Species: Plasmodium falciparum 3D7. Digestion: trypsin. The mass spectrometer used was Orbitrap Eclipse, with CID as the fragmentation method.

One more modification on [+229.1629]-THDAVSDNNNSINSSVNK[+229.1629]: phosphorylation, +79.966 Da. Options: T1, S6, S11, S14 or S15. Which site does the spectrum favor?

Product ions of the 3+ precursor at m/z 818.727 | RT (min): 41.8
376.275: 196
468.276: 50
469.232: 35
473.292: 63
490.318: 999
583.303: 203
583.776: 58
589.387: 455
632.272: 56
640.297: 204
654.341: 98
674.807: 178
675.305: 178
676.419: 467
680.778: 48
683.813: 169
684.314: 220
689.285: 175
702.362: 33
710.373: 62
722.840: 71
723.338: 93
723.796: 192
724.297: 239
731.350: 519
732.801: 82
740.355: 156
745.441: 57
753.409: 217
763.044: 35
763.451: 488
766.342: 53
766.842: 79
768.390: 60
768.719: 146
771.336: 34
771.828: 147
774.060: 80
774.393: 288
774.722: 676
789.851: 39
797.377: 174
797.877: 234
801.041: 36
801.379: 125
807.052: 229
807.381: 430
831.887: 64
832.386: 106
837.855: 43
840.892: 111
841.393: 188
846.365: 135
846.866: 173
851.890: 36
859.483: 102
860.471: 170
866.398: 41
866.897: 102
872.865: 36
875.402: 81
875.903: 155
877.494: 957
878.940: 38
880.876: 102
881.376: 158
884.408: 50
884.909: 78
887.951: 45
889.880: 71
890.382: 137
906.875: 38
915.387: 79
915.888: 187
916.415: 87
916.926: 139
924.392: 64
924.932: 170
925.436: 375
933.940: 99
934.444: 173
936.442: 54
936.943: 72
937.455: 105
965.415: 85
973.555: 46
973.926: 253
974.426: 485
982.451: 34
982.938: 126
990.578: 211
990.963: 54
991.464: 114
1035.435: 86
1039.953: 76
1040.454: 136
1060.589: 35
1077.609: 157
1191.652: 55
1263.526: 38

What is seen for b3 at 583.303, b4 at 654.341 and b5 at 753.409 fits S6 and does not fit T1. The assignment to S6 agrees with b10++ at 689.285, b7 at 1035.435 and y8 at 1077.609, while the assignment to S11 does not. A modification at S6 accounts for y5 at 763.451, y6 at 877.494 and y7 at 990.578, whereas one at S14 does not. Position of the modification: S6. Written out: [+229.1629]-THDAVS[+79.9663]DNNNSINSSVNK[+229.1629].

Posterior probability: 99%
Fragment annotation: 376.275 (y1), 490.318 (y2), 589.387 (y3), 676.419 (y4), 763.451 (y5), 877.494 (y6), 990.578 (y7), 1077.609 (y8), 1191.652 (y9), 710.373 (y11++), 936.442 (y15++), 468.276 (b2), 583.303 (b3), 654.341 (b4), 753.409 (b5), 1035.435 (b7), 1263.526 (b9), 689.285 (b10++), 732.801 (b11++), 846.365 (b13++), 889.880 (b14++), 982.938 (b16++), 1039.953 (b17++), 473.292 (y2-NH3), 745.441 (y5-H2O), 859.483 (y6-H2O), 860.471 (y6-NH3), 973.555 (y7-NH3), 1060.589 (y8-NH3), 937.455 (b7-H3PO4), 469.232 (b7-H3PO4++), 640.297 (b10-H3PO4++), 680.778 (b10-NH3++), 683.813 (b11-H3PO4++), 723.796 (b11-H2O++), 740.355 (b12-H3PO4++), 797.377 (b13-H3PO4++), 837.855 (b13-NH3++), 840.892 (b14-H3PO4++), 880.876 (b14-H2O++), 881.376 (b14-NH3++), 884.408 (b15-H3PO4++), 924.392 (b15-H2O++), 933.940 (b16-H3PO4++), 973.926 (b16-H2O++), 974.426 (b16-NH3++), 990.963 (b17-H3PO4++), 684.314 (b11-H3PO4++ isotope), 724.297 (b11-H2O++ isotope), 797.877 (b13-H3PO4++ isotope), 841.393 (b14-H3PO4++ isotope), 846.866 (b13++ isotope), 884.909 (b15-H3PO4++ isotope), 890.382 (b14++ isotope), 934.444 (b16-H3PO4++ isotope), 936.943 (y15++ isotope), 991.464 (b17-H3PO4++ isotope), 1040.454 (b17++ isotope)